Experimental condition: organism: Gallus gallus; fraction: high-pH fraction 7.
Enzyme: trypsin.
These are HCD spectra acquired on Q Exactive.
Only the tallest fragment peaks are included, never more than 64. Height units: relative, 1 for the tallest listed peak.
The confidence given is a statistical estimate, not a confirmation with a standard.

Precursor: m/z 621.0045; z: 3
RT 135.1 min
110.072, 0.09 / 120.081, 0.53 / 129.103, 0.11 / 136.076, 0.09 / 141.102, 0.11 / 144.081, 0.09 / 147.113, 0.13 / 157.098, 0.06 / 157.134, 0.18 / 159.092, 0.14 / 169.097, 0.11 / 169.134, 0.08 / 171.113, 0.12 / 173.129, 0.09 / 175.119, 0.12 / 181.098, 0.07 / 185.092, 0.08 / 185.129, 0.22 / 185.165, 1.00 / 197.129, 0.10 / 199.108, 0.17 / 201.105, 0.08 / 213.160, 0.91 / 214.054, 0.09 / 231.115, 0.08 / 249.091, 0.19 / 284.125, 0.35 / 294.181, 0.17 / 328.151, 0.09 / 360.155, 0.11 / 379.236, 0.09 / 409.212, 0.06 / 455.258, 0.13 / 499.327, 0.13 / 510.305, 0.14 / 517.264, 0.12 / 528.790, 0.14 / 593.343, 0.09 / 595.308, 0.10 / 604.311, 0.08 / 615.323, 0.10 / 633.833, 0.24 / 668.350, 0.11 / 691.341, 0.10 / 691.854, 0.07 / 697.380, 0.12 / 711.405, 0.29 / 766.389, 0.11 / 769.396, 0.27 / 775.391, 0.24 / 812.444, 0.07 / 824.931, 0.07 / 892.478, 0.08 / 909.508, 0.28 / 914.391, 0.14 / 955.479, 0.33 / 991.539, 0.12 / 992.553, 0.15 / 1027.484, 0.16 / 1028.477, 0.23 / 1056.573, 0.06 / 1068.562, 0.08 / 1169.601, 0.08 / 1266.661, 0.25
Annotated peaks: y1 at 175.119; y5 at 668.350; y6 at 769.396; y7 at 955.479; y8 at 1068.562; y9 at 1169.601; y10 at 1266.661; y10^2 at 633.833; y11^2 at 691.341; y13^2 at 775.391; y13^3 at 517.264; y14^2 at 824.931; b2 at 213.160; y13-18^2 at 766.389; a2 at 185.165; prec-17^3 at 615.323; internal-PA-28 at 141.102; internal-PA at 169.097; internal-VP-28 at 169.134; internal-PT-28 at 171.113; internal-PT-18 at 181.098; internal-VP at 197.129; internal-PT at 199.108; internal-PAD at 284.125; internal-PADPTL at 595.308; immonium H at 110.072; immonium W at 159.092
Proposed peptide: VIVPADPTLWTQEHVR, probability 0.99
Molecular formula: C85H133N23O24
Theoretical neutral mass: 1859.9894 Da
Backbone bonds with an ion: 10 of 15
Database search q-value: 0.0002
Residues the ladder does not order: V1-I2, P4-A5, Q12-V15